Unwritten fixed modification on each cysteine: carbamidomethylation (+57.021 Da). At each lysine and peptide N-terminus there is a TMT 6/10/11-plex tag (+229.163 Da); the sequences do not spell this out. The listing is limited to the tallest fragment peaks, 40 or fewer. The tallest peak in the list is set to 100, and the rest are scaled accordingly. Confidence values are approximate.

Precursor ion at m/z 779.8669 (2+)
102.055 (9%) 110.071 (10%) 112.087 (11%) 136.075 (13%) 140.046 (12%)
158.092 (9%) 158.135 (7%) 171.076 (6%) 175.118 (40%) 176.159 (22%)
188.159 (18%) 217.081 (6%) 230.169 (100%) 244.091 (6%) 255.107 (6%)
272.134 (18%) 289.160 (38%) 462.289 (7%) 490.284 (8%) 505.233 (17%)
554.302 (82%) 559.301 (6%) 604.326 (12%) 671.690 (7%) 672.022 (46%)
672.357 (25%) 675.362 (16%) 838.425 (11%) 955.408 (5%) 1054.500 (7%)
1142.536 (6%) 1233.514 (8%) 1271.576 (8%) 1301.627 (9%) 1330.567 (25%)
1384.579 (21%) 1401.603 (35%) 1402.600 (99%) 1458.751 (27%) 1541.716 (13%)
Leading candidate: PYNAYSESENR
How sure: 99%
Other contenders: none
Modified residues: only the fixed ones
Formula: C64[13C]4H100N17[15N]O24
Theoretical neutral mass: 1557.7262 Da
Precursor error: -4.5 ppm
Matched intensity: 39%
Bonds covered: 7 of 10
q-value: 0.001
Taxon: Nematostella vectensis
Measured neutral mass: 1557.719 Da
Fragment ions: {"175.12": "y1+", "289.16": "y2+", "505.23": "y4+", "955.41": "y8+", "490.28": "b2+", "604.33": "b3+", "675.36": "b4+", "838.43": "b5+", "1054.50": "b7+", "158.09": "y1-NH3+", "272.13": "y2-NH3+", "462.29": "a2+", "102.06": "imm E", "112.09": "imm R-NH3", "136.08": "imm Y", "230.17": "intact tag"}

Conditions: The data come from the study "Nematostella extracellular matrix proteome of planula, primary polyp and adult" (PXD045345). Sample organism: Nematostella vectensis. Sample details: material: decellularized mesoglea (extracellular matrix). Protease: trypsin. Tandem mass spectra were obtained on Q Exactive.